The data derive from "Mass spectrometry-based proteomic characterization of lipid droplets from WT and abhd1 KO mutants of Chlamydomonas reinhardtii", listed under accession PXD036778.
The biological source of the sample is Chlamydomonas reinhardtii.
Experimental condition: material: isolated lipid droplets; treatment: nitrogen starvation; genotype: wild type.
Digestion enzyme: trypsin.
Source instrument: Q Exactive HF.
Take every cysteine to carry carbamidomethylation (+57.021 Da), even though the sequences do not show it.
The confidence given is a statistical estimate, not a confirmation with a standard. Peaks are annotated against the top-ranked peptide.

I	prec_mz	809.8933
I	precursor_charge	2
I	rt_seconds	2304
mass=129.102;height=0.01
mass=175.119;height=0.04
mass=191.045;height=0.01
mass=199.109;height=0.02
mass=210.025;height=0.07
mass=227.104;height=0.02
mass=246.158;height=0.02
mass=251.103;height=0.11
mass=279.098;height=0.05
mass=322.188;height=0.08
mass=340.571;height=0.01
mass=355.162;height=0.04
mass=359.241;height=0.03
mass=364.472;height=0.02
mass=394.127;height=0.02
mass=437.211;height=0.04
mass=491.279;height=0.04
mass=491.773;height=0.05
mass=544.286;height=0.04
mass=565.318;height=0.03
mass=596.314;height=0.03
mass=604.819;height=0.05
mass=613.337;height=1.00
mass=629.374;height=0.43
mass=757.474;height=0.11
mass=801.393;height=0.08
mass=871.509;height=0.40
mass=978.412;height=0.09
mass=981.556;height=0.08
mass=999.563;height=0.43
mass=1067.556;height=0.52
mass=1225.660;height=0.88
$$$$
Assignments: y1 +R at 175.119, y2 +A at 246.158, y3 +L at 359.241, y6 +GNV at 629.374, y7 +K at 757.474, y8 +N at 871.509, y9 +Q at 999.563, y11 +PE at 1225.660, y11(2+) at 613.337, b2 +DY at 279.098, b3 +D at 394.127, y9-NH3(2+) at 491.773, y11-NH3(2+) at 604.819, a2 at 251.103, parent-NH3(2+) at 801.393, int. PE-CO at 199.109, int. PE at 227.104, int. PEQ at 355.162
Best candidate: DYDPEQNKGNVLAR
Probability correct: 99%
Modified residues: none
Precursor mass error: -1.6 ppm
Intensity explained: 78%
Cleavages seen: 9 of 13
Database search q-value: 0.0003
Source protein: Photosystem I P700 chlorophyll a apoprotein A2 (psaB, P09144)
Protein's organism: Chlamydomonas reinhardtii
Neutral mass: 1617.772 Da